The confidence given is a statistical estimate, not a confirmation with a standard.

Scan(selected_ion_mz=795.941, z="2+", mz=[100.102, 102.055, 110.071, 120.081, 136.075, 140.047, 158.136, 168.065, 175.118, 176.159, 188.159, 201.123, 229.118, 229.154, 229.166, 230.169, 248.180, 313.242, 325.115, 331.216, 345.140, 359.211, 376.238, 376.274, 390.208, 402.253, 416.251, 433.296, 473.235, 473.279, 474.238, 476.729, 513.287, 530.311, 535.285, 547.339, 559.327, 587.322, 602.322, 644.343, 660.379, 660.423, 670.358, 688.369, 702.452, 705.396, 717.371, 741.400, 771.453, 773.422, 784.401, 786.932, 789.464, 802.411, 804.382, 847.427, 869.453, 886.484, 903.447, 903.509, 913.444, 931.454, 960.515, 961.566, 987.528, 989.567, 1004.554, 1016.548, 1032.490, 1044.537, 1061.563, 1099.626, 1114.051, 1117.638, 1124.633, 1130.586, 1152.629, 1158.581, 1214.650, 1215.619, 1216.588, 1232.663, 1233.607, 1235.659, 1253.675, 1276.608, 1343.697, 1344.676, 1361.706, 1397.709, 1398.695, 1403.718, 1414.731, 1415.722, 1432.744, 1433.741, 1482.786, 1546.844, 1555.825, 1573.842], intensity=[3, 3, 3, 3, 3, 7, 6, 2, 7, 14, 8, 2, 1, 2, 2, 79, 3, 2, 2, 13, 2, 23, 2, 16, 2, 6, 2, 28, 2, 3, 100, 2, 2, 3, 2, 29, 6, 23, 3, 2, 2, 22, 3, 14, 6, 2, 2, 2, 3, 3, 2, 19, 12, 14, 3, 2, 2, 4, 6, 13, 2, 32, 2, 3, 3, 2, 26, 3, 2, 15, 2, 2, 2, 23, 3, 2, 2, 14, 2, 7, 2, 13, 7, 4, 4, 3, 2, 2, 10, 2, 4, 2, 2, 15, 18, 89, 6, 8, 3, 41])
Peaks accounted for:
  376.274 y1
  433.296 y2
  547.339 y3
  660.423 y4
  789.464 y5
  903.509 y6
  1004.554 y7
  1117.638 y8
  559.327 y8(2+)
  1232.663 y9
  359.211 b1
  474.238 b2
  587.322 b3
  688.369 b4
  802.411 b5
  931.454 b6
  1044.537 b7
  1158.581 b8
  530.311 y3-17
  771.453 y5-18
  886.484 y6-17
  987.528 y7-17
  1099.626 y8-18
  1214.650 y9-18
  670.358 b4-18
  784.401 b5-18
  913.444 b6-18
  331.216 a1
  660.379 a4
  1016.548 a7
  1130.586 a8
  786.932 prec-18(2+)
  201.123 internal-DI-28
  229.118 internal-DI
  345.140 internal-TNE
  102.055 imm E
  230.169 intact tag
Hits:
#1 [TMT6plex]-EDITNELNGK[TMT6plex], probability 99%
Modified residues: a TMT 6/10/11-plex tag on the N-terminus and a TMT 6/10/11-plex tag on K10
Molecular formula: C62[13C]8H117N15[15N]2O24
Monoisotopic mass: 1589.8666 Da
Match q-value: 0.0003
Precursor neutral mass: 1589.867 Da
Order not shown by the fragments: none

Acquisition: Biological source: Nematostella vectensis. Sample details: material: decellularized mesoglea (extracellular matrix). Protease: trypsin. Run on Q Exactive.